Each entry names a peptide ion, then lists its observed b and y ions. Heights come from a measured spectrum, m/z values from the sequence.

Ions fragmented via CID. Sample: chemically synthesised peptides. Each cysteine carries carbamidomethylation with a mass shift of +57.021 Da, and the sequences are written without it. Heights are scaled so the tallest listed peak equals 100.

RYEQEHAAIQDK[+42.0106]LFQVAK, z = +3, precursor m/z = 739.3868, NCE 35
<peaks>
218.150/3 "y2+"
225.111/2 "b3++"
289.140/2 "b4++"
296.676/4 "y5++"
317.218/9 "y3+"
320.172/3 "b2+"
353.218/8 "y6++"
422.191/64 "b6++"
438.271/7 "y7++"
445.277/15 "y4+"
449.214/7 "b3+"
457.709/71 "b7++"
493.228/100 "b8++"
495.785/6 "y8++"
549.770/41 "b9++"
559.814/6 "y9++"
577.273/10 "b4+"
592.345/33 "y5+"
613.799/33 "b10++"
616.356/8 "y10++"
651.874/10 "y11++"
671.313/37 "b11++"
687.393/16 "y12++"
705.429/33 "y6+"
706.315/37 "b5+"
755.922/24 "y13++"
756.365/19 "b12++"
812.908/48 "b13++"
820.444/5 "y14++"
843.374/23 "b6+"
875.535/27 "y7+"
884.473/16 "y15++"
886.442/20 "b14++"
914.411/12 "b7+"
948.994/7 "y16++"
950.471/45 "b15++"
985.449/28 "b8+"
990.562/33 "y8+"
1000.005/32 "b16++"
1030.526/7 "y17++"
1035.524/39 "b17++"
1098.533/14 "b9+"
1118.620/40 "y9+"
1226.591/3 "b10+"
1231.704/17 "y10+"
1302.742/14 "y11+"
1341.618/3 "b11+"
1373.779/3 "y12+"
</peaks>

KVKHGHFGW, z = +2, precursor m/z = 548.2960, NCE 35
<peaks>
205.097/18 "y1+"
228.171/23 "b2+"
262.119/17 "y2+"
302.137/3 "y5++"
344.206/3 "b6++"
356.266/45 "b3+"
370.667/2 "y6++"
409.187/51 "y3+"
417.740/64 "b7++"
434.714/18 "y7++"
446.251/72 "b8++"
484.248/58 "y8++"
493.325/25 "b4+"
603.267/46 "y5+"
687.405/48 "b6+"
740.326/100 "y6+"
834.473/15 "b7+"
868.421/54 "y7+"
891.495/6 "b8+"
967.490/28 "y8+"
</peaks>

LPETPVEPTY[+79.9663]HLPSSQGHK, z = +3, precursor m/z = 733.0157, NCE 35
<peaks>
284.172/2 "y2+"
322.162/2 "y6++"
340.187/5 "b3+"
341.193/4 "y3+"
370.688/2 "y7++"
427.230/2 "y8++"
441.234/10 "b4+"
495.759/2 "y9++"
538.287/2 "b5+"
556.284/2 "y5+"
617.274/3 "y10++"
637.356/6 "b6+"
643.316/4 "y6+"
667.798/10 "y11++"
672.797/52 "b11++"
716.324/35 "y12++"
740.369/35 "y7+"
766.398/7 "b7+"
777.866/1 "b13++"
780.846/5 "y13++"
821.382/6 "b14++"
830.380/10 "y14++"
853.453/9 "y8+"
863.451/3 "b8+"
864.898/2 "b15++"
878.906/100 "y15++"
928.927/37 "b16++"
957.438/3 "b17++"
964.499/2 "b9+"
990.512/8 "y9+"
993.951/12 "y17++"
1025.967/9 "b18++"
1042.478/10 "y18++"
1207.528/4 "b10+"
1431.642/2 "y12+"
</peaks>

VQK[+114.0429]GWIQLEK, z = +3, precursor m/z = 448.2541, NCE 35
<peaks>
147.113/7 "y1+"
228.134/27 "b2+"
235.640/6 "b3++"
259.153/8 "y4++"
264.150/3 "b4++"
276.155/6 "y2+"
315.695/22 "y5++"
357.190/57 "b5++"
389.239/36 "y3+"
408.734/7 "y6++"
413.732/36 "b6++"
437.245/18 "y7++"
470.272/9 "b3+"
477.761/20 "b7++"
517.298/100 "y4+"
527.294/7 "b4+"
534.303/9 "b8++"
558.314/98 "y8++"
598.825/12 "b9++"
622.343/20 "y9++"
630.382/51 "y5+"
713.373/21 "b5+"
816.461/4 "y6+"
826.457/6 "b6+"
873.483/4 "y7+"
954.516/1 "b7+"
</peaks>

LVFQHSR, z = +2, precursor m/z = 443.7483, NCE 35
<peaks>
175.119/12 "y1+"
213.160/18 "b2+"
262.151/9 "y2+"
337.672/100 "y5++"
356.692/2 "b6++"
360.228/5 "b3+"
387.206/24 "y6++"
399.210/30 "y3+"
488.287/3 "b4+"
527.268/20 "y4+"
625.346/6 "b5+"
674.337/95 "y5+"
712.378/4 "b6+"
773.405/3 "y6+"
</peaks>

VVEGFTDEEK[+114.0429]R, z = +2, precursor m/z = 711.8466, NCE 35
<peaks>
328.187/6 "b3+"
385.208/3 "b4+"
417.257/31 "y2+"
446.212/4 "y6++"
519.746/5 "y7++"
532.277/13 "b5+"
546.299/22 "y3+"
548.257/17 "y8++"
612.778/100 "y9++"
633.324/7 "b6+"
662.312/25 "y10++"
675.342/27 "y4+"
748.351/7 "b7+"
790.369/44 "y5+"
877.394/4 "b8+"
891.417/82 "y6+"
1006.436/7 "b9+"
1038.485/18 "y7+"
1095.506/51 "y8+"
1224.549/31 "y9+"
1248.574/9 "b10+"
</peaks>

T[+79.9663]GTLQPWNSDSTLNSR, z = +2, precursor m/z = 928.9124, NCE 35
<peaks>
340.090/7 "b3+"
376.194/4 "y3+"
440.212/1 "y8++"
453.174/4 "b4+"
489.278/3 "y4+"
581.233/11 "b5+"
590.326/4 "y5+"
638.799/6 "y11++"
677.358/8 "y6+"
678.286/3 "b6+"
702.829/7 "y12++"
759.371/8 "y13++"
792.385/6 "y7+"
809.895/2 "y14++"
838.405/3 "y15++"
864.365/11 "b7+"
978.408/2 "b8+"
993.460/8 "y9+"
1065.440/2 "b9+"
1179.539/2 "y10+"
1180.467/2 "b10+"
1276.592/100 "y11+"
1404.650/5 "y12+"
1517.734/1 "y13+"
1595.674/2 "b14+"
</peaks>

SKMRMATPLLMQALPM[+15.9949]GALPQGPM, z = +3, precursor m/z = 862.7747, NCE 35
<peaks>
247.111/3 "y2+"
304.133/6 "y3+"
403.704/2 "b7++"
529.244/34 "y5+"
565.315/18 "b10++"
630.835/18 "b11++"
634.316/2 "b5+"
642.328/5 "y6+"
694.864/4 "b12++"
705.353/5 "b6+"
713.365/4 "y7+"
730.383/22 "b13++"
770.387/6 "y8+"
786.925/51 "b14++"
806.401/13 "b7+"
835.451/31 "b15++"
917.422/2 "y9+"
937.480/1 "b17++"
972.998/10 "b18++"
1014.475/29 "y10+"
1016.538/14 "b9+"
1029.540/100 "b19++"
1120.575/2 "y21++"
1127.559/7 "y11+"
1129.622/6 "b10+"
1142.096/50 "b21++"
1170.607/49 "b22++"
1186.095/3 "y22++"
1198.596/4 "y12+"
1326.654/6 "y13+"
1457.695/3 "y14+"
1459.758/3 "b13+"
</peaks>

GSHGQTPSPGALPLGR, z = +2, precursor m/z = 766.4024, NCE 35
<peaks>
282.120/3 "b3+"
339.141/3 "b4+"
425.196/1 "b9++"
442.277/27 "y4+"
467.200/10 "b5+"
533.306/2 "y11++"
555.361/9 "y5+"
568.247/30 "b6+"
625.846/1 "y13++"
626.398/3 "y6+"
665.300/6 "b7+"
683.420/2 "y7+"
694.376/44 "y14++"
737.892/4 "y15++"
752.332/9 "b8+"
780.473/22 "y8+"
867.505/5 "y9+"
906.406/2 "b10+"
964.557/100 "y10+"
977.444/7 "b11+"
1065.605/29 "y11+"
1090.528/29 "b12+"
1193.664/7 "y12+"
1250.685/27 "y13+"
1300.664/3 "b14+"
1357.686/2 "b15+"
</peaks>

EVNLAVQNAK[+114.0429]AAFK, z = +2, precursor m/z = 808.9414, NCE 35
<peaks>
294.181/16 "y2+"
343.161/17 "b3+"
365.218/15 "y3+"
436.255/31 "y4+"
456.245/16 "b4+"
496.270/1 "y8++"
527.282/27 "b5+"
545.804/4 "y9++"
581.322/10 "y10++"
591.317/4 "b10++"
626.351/26 "b6+"
626.836/10 "b11++"
637.864/15 "y11++"
662.354/3 "b12++"
678.393/27 "y5+"
694.886/48 "y12++"
735.889/5 "b13++"
744.420/9 "y13++"
749.430/25 "y6+"
754.409/12 "b7+"
863.473/53 "y7+"
868.452/6 "b8+"
939.489/12 "b9+"
991.532/100 "y8+"
1090.600/97 "y9+"
1161.637/68 "y10+"
1181.627/11 "b10+"
1252.664/10 "b11+"
1274.722/10 "y11+"
1323.702/12 "b12+"
1388.765/1 "y12+"
1470.770/7 "b13+"
</peaks>

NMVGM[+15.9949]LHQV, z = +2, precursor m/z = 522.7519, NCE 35
<peaks>
246.145/35 "y2+"
345.159/49 "b3+"
383.204/8 "y3+"
400.183/7 "b7++"
402.181/2 "b4+"
464.212/11 "b8++"
465.730/9 "y8++"
496.288/9 "y4+"
549.216/3 "b5+"
643.323/5 "y5+"
662.300/3 "b6+"
700.345/100 "y6+"
799.413/98 "y7+"
</peaks>

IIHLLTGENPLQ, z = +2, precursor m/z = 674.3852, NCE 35
<peaks>
260.160/5 "y2+"
346.229/1 "b6++"
357.213/41 "y3+"
364.234/7 "b3+"
471.256/23 "y4+"
477.318/8 "b4+"
496.282/20 "b9++"
544.809/57 "b10++"
561.301/2 "y10++"
590.402/24 "b5+"
600.299/5 "y5+"
601.351/85 "b11++"
617.843/1 "y11++"
657.320/22 "y6+"
691.450/17 "b6+"
748.472/3 "b7+"
758.368/27 "y7+"
871.452/5 "y8+"
877.514/39 "b8+"
984.536/5 "y9+"
991.557/100 "b9+"
1088.610/11 "b10+"
1121.595/3 "y10+"
1201.694/92 "b11+"
</peaks>